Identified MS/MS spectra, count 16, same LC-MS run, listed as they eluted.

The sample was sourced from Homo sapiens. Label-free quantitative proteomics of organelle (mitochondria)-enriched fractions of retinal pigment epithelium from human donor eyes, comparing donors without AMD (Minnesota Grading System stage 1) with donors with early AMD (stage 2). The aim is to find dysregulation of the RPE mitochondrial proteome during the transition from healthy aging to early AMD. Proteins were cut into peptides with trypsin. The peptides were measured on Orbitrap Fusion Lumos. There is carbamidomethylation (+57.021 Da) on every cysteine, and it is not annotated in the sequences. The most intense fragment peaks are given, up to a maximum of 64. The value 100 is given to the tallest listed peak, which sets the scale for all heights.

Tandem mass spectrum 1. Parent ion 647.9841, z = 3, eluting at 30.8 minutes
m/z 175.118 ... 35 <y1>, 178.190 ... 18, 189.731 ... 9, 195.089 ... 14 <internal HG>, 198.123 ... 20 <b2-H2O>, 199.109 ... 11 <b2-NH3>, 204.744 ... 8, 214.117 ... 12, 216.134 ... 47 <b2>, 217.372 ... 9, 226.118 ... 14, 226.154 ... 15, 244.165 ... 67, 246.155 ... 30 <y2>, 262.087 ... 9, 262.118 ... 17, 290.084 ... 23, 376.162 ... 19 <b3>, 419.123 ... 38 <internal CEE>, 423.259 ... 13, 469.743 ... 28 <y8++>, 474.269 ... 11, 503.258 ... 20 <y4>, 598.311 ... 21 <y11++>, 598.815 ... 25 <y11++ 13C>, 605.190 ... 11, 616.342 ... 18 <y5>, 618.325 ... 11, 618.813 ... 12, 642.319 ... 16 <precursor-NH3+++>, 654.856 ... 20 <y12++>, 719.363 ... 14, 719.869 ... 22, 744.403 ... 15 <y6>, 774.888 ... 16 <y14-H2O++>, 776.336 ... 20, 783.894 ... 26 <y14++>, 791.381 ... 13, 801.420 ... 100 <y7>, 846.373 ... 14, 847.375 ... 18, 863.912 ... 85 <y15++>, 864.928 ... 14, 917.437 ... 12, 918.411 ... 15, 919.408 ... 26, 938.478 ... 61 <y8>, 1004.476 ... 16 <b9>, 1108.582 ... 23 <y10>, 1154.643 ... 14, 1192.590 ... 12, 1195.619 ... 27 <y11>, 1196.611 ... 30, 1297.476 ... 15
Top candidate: SKCEELSGLHGQLQEAR
Conf.: high
Formula: C79H132N26O29S
Bond coverage: 12 of 16
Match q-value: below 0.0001
Protein's organism: Homo sapiens
Neutral mass: 1940.930 Da

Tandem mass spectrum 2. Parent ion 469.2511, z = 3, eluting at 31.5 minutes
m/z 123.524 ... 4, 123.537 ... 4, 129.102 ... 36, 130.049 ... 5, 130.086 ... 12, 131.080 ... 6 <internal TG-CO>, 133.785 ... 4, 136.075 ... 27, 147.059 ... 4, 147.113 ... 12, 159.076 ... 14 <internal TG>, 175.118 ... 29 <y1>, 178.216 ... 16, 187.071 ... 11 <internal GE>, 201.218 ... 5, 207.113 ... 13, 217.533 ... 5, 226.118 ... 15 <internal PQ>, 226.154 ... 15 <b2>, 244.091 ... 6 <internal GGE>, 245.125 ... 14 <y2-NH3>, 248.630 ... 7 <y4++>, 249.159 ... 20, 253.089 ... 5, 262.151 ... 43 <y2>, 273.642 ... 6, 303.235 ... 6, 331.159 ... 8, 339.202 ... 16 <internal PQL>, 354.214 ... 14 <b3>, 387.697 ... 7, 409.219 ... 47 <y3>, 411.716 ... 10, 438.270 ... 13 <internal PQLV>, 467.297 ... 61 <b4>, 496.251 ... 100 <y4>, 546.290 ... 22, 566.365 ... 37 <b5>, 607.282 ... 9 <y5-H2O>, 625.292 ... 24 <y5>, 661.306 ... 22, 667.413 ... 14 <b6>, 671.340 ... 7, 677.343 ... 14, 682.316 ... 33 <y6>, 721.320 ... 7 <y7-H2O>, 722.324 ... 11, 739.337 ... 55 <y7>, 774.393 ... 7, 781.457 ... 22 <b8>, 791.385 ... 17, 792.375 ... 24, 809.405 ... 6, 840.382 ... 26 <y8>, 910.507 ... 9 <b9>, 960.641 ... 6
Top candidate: KPQLVTGGESFSR
Conf.: high
Formula: C61H100N18O20
Bond coverage: 11 of 12
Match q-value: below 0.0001
Protein's organism: Homo sapiens
Neutral mass: 1404.731 Da

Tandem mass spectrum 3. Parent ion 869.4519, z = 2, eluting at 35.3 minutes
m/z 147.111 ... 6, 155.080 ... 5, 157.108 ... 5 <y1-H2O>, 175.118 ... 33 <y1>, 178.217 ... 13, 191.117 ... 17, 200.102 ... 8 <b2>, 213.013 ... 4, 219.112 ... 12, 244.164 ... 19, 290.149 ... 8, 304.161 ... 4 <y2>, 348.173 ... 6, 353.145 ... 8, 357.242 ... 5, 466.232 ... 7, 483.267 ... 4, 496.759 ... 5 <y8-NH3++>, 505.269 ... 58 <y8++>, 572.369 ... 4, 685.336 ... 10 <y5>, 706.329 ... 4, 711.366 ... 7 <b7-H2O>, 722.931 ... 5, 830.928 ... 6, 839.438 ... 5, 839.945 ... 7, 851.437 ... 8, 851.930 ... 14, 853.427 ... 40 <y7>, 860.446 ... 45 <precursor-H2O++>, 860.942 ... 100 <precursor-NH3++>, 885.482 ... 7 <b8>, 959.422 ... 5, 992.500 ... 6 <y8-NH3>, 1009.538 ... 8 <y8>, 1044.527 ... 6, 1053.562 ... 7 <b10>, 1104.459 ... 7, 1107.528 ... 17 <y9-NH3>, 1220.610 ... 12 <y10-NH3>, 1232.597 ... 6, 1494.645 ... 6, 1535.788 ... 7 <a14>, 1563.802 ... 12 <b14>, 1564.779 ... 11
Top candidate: QASTLIDRPAPHFER
Conf.: fairly high
Formula: C76H120N24O23
Bond coverage: 6 of 14
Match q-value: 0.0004
Protein's organism: Homo sapiens
Neutral mass: 1736.889 Da

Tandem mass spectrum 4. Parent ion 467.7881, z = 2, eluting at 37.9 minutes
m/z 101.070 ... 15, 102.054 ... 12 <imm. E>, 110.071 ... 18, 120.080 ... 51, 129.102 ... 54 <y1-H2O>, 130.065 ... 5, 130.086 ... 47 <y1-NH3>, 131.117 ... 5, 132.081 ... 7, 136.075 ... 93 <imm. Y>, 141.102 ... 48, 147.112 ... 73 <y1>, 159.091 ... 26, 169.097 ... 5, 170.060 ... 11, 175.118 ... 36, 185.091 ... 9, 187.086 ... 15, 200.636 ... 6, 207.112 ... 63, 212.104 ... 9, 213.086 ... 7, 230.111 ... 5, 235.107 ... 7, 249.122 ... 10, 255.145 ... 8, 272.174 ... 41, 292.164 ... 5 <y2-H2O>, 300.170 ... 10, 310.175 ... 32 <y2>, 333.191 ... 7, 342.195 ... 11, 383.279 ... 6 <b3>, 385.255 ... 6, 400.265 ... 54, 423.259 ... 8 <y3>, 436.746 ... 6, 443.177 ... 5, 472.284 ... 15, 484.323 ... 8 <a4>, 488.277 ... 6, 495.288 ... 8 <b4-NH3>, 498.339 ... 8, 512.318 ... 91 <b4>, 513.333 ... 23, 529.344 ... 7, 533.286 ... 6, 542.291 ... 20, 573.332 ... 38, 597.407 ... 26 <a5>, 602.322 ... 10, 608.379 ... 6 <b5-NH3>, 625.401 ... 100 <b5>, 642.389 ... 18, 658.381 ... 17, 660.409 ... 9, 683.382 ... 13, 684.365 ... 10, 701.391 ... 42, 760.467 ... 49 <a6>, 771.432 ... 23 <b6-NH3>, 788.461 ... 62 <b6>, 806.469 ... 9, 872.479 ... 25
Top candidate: RLIELYK
Conf.: high
Formula: C44H75N11O11
Bond coverage: 4 of 6
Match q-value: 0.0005
Protein's organism: Homo sapiens
Neutral mass: 933.562 Da

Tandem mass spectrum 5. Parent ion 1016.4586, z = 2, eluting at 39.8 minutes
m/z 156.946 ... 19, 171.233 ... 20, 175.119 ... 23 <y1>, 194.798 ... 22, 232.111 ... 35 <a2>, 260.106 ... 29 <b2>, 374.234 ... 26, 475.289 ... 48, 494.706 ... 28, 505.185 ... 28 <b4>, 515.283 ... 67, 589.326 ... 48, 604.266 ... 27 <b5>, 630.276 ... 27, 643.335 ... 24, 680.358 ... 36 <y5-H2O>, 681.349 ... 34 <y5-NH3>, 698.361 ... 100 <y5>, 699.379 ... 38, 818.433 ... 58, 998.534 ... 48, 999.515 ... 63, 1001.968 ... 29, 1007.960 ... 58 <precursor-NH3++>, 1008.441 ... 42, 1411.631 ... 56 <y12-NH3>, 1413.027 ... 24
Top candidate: CVMNVPSLCGTDHTERR
Conf.: fairly high
Formula: C80H134N28O28S3
Bond coverage: 5 of 16
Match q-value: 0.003
Protein's organism: Homo sapiens
Neutral mass: 2030.903 Da

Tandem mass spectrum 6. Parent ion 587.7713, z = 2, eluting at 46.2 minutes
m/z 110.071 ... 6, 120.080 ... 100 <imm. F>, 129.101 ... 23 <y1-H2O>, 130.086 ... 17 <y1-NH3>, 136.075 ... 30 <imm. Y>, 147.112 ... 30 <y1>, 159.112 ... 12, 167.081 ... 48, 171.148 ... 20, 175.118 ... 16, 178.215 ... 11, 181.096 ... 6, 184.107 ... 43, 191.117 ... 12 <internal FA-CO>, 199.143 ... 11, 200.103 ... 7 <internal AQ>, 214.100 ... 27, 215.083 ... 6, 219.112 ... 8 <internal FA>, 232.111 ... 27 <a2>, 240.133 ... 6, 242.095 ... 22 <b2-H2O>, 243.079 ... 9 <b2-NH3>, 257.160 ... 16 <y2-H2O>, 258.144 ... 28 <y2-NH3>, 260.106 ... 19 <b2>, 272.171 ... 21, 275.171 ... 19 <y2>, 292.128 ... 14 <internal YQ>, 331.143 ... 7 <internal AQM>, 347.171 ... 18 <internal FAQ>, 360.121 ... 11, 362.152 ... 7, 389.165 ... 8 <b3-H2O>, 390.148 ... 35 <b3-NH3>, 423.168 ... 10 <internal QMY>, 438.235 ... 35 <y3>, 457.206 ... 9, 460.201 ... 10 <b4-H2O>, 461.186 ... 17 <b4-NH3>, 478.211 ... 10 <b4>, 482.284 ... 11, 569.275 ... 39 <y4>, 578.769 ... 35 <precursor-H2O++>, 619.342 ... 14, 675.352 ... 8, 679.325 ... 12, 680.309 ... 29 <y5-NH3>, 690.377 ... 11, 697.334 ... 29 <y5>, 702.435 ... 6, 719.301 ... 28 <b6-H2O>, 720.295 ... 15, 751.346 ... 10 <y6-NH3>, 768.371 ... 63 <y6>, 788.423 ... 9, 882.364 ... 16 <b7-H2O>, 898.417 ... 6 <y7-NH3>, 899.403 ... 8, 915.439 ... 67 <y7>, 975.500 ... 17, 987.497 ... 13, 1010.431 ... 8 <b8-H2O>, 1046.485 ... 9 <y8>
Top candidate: QMFAQMYQK
Conf.: high
Formula: C52H79N13O14S2
Bond coverage: 8 of 8
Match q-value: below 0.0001
Protein's organism: Homo sapiens
Neutral mass: 1173.528 Da

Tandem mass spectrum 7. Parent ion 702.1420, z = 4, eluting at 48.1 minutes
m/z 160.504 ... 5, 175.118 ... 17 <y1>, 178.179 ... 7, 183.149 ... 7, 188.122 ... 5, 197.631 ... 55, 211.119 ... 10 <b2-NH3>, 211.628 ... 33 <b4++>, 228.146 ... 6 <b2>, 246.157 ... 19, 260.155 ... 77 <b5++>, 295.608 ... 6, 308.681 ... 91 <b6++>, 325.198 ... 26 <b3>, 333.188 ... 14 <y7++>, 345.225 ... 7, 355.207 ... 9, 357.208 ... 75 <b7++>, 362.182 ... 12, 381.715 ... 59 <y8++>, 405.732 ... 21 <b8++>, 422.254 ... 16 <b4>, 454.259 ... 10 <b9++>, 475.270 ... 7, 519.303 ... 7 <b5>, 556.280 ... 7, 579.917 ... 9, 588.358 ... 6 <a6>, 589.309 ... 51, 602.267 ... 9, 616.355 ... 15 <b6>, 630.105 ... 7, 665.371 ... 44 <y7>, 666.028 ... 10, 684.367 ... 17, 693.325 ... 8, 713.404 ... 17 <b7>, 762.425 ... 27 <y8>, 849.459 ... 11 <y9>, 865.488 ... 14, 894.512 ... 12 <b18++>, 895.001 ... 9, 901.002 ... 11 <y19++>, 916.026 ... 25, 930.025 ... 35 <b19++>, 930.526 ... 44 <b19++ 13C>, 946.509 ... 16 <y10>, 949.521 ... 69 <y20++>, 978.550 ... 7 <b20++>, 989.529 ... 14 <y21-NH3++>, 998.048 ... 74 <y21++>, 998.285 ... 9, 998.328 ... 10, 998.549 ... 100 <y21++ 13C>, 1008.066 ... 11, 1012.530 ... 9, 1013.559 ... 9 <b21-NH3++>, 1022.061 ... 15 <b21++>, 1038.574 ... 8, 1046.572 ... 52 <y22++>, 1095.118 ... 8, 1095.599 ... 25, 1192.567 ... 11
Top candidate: ARPPPPPPPPAPPRPPPAAPSPPAAPGPR selected as M+1
Conf.: fairly high
Formula: C131H202N38O31
Bond coverage: 15 of 28
Neutral mass: 2804.539 Da (M+1 peak)

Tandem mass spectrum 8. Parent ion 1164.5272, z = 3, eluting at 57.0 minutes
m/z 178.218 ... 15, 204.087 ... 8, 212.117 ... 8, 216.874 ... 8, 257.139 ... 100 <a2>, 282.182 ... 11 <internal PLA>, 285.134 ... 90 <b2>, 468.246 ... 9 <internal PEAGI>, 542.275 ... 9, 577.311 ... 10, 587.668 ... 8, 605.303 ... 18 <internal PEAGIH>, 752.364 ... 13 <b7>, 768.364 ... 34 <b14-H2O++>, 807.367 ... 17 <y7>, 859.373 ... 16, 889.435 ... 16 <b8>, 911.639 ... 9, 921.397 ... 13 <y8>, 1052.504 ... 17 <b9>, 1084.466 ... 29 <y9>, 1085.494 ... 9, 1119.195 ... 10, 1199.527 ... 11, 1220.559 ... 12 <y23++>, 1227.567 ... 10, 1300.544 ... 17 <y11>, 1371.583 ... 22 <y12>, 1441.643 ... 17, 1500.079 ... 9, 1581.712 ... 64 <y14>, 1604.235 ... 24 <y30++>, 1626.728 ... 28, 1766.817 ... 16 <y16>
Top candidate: HFPEAGIHYPDSTTGDGKPLATDYNGNCSLEK
Conf.: fairly high
Formula: C151H223N41O53S
Bond coverage: 11 of 31
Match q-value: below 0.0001
Protein's organism: Homo sapiens
Neutral mass: 3490.560 Da

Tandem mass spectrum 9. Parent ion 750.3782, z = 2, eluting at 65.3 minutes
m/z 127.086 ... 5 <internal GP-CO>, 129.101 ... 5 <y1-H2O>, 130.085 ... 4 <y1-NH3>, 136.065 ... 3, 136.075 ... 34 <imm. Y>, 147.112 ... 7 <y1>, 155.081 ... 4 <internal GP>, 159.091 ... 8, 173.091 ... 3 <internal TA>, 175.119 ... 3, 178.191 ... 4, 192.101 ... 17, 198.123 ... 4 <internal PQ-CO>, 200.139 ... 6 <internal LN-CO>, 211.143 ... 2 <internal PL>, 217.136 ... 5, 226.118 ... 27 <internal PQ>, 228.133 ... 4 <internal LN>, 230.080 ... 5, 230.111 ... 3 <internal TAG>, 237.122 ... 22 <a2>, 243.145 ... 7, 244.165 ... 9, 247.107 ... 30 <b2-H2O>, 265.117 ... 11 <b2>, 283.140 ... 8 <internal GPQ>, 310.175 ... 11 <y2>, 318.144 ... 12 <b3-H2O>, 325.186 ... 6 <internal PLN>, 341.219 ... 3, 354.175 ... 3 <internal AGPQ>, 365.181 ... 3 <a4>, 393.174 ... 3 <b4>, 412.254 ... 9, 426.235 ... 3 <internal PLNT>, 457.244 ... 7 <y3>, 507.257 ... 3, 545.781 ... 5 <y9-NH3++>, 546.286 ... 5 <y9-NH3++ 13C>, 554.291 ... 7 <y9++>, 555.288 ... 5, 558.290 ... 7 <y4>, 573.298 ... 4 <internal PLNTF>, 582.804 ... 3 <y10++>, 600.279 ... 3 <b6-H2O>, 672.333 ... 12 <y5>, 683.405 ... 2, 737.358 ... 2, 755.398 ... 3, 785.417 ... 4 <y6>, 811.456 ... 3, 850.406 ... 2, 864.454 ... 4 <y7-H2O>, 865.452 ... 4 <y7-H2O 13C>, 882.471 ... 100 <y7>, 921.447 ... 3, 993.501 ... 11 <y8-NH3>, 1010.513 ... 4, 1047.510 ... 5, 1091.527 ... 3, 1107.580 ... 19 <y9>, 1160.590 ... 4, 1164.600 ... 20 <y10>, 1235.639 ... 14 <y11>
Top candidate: YTAGPQPLNTFYK
Conf.: high
Formula: C71H102N16O20
Bond coverage: 10 of 12
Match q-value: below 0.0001
Protein's organism: Homo sapiens
Neutral mass: 1498.742 Da

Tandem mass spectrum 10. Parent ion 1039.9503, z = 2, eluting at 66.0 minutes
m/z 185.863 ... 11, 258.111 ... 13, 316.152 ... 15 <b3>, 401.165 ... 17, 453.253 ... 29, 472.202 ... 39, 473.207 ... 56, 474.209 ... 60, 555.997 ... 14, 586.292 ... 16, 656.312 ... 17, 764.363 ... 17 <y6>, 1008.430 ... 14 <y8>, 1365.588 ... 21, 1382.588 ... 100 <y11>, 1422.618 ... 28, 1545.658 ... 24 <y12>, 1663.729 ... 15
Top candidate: TDVAFYPNYEDCQTVEK
Conf.: fairly high
Formula: C91H131N21O33S
Bond coverage: 5 of 16
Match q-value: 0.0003
Protein's organism: Homo sapiens
Neutral mass: 2077.886 Da

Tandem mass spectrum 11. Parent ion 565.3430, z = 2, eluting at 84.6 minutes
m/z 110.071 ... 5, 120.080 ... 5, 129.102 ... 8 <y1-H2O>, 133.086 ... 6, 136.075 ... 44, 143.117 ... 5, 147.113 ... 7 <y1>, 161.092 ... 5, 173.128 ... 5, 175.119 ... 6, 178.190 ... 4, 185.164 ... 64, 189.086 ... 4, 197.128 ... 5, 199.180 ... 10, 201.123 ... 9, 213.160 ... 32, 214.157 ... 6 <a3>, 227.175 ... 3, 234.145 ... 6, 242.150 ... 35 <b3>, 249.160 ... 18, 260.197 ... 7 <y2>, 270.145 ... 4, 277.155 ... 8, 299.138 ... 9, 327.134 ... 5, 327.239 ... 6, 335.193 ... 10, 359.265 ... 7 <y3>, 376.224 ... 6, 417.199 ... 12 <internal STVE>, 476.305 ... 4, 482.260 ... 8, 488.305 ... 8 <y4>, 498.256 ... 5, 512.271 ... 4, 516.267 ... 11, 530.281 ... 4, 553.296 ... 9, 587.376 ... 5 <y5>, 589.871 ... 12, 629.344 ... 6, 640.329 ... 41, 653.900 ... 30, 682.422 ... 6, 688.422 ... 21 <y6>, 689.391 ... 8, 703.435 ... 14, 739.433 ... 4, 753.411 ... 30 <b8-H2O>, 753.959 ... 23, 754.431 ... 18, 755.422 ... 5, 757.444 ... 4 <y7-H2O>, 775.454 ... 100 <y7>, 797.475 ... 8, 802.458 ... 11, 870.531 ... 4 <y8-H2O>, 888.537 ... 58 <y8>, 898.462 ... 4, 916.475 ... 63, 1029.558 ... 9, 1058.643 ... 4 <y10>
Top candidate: AGIISTVEVLK
Conf.: high
Formula: C51H92N12O16
Bond coverage: 9 of 10
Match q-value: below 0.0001
Protein's organism: Homo sapiens
Neutral mass: 1128.671 Da
Further peaks fit a co-eluting peptide: VLYLSAFTSK (2+, m/z 564.82): 213.160 (b2), 234.145 (y2), 335.193 (y3), 376.224 (b3), 482.260 (y4), 553.296 (y5), 640.329 (y6), 916.475 (y8), 1029.558 (y9)

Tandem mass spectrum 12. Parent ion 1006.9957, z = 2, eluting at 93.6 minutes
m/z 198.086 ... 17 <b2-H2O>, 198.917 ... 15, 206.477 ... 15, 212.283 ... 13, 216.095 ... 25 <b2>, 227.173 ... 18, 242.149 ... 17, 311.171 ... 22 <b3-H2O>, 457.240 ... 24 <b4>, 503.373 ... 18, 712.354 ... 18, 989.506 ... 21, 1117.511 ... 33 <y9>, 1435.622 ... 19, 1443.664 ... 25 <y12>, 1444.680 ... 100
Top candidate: NTIQLPTQPLNSEEWDK
Conf.: fairly high
Formula: C88H137N23O31
Bond coverage: 4 of 16
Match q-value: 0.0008
Protein's organism: Homo sapiens
Neutral mass: 2011.977 Da

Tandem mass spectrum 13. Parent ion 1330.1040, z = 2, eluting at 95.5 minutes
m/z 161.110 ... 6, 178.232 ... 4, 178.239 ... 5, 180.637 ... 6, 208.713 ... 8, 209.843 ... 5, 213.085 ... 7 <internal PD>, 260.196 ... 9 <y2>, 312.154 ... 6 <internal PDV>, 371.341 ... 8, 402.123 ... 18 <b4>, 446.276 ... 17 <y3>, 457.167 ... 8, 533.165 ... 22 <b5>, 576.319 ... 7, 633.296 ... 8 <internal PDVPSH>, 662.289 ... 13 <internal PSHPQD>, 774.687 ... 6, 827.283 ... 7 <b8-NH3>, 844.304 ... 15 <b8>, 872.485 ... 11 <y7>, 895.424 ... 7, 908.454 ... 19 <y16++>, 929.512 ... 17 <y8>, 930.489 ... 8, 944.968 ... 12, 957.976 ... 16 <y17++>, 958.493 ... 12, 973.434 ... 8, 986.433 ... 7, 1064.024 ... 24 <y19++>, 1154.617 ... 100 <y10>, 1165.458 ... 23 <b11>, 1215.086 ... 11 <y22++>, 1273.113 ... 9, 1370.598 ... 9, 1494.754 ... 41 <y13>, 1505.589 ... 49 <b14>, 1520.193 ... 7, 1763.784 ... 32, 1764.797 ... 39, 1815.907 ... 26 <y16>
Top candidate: DDGNMPDVPSHPQDPQGPSLEWLK
Conf.: fairly high
Formula: C115H171N31O40S
Bond coverage: 11 of 23
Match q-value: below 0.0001
Protein's organism: Homo sapiens
Neutral mass: 2658.193 Da

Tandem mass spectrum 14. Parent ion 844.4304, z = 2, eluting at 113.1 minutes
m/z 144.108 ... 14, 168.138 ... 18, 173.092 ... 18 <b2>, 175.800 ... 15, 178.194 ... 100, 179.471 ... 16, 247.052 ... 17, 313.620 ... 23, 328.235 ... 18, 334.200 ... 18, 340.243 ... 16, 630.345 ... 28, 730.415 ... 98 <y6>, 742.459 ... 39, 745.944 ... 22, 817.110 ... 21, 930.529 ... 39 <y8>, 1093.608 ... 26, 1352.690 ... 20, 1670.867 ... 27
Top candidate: TAYSTAYTVPMELLK
Conf.: fairly high
Formula: C77H122N16O24S
Bond coverage: 3 of 14
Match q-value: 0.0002
Protein's organism: Homo sapiens
Neutral mass: 1686.846 Da

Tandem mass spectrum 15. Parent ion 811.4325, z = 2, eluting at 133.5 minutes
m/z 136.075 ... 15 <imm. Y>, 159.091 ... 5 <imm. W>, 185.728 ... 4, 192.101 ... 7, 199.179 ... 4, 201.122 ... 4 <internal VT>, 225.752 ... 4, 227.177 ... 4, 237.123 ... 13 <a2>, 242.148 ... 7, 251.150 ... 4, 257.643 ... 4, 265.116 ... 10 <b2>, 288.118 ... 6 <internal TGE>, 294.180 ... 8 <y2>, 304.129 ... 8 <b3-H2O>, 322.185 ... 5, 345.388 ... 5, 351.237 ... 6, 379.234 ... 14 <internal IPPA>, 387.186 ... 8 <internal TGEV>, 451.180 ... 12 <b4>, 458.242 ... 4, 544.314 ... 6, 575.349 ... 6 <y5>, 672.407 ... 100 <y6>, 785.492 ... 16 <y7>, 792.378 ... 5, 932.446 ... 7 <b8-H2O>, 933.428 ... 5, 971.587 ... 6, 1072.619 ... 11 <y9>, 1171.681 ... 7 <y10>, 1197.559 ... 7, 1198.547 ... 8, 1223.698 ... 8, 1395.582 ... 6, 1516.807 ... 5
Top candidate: YTGEVTWIPPAIFK
Conf.: high
Formula: C80H116N16O20
Bond coverage: 7 of 13
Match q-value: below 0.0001
Protein's organism: Homo sapiens
Neutral mass: 1620.850 Da

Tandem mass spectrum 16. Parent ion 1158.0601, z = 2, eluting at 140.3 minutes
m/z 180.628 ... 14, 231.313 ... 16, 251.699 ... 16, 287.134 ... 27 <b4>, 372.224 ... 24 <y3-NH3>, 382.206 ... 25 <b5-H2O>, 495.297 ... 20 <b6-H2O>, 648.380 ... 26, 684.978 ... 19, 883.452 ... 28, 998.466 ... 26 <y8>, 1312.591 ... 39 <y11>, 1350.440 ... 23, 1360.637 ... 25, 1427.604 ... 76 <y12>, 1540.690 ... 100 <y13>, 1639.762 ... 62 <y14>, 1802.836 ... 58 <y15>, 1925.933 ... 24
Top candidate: GTGALIYVIDAQDDYMEALTR
Conf.: fairly high
Formula: C101H159N25O35S
Bond coverage: 7 of 20
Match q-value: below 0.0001
Protein's organism: Homo sapiens
Neutral mass: 2314.106 Da